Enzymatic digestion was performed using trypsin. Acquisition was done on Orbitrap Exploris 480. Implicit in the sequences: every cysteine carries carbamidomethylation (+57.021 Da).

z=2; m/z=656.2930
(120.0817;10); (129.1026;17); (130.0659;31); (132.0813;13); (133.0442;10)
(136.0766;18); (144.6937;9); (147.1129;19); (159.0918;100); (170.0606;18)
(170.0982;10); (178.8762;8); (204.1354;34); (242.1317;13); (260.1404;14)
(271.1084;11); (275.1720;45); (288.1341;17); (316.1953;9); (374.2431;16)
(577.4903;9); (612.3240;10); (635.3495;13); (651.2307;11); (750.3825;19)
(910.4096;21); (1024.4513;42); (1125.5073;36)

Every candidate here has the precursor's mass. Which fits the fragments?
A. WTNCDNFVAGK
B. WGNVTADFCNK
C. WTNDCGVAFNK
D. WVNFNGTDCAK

Option A.

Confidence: very strong, 99%
Peak identities:
y1 147.1129
y2 204.1354
y3 275.1720
y4 374.2431
y6 635.3495
y7 750.3825
y8 910.4096
y9 1024.4513
y10 1125.5073
b2 288.1341
y1-18 129.1026
a2 260.1404
immonium F 120.0817
immonium C(cam) 133.0442
immonium W 159.0918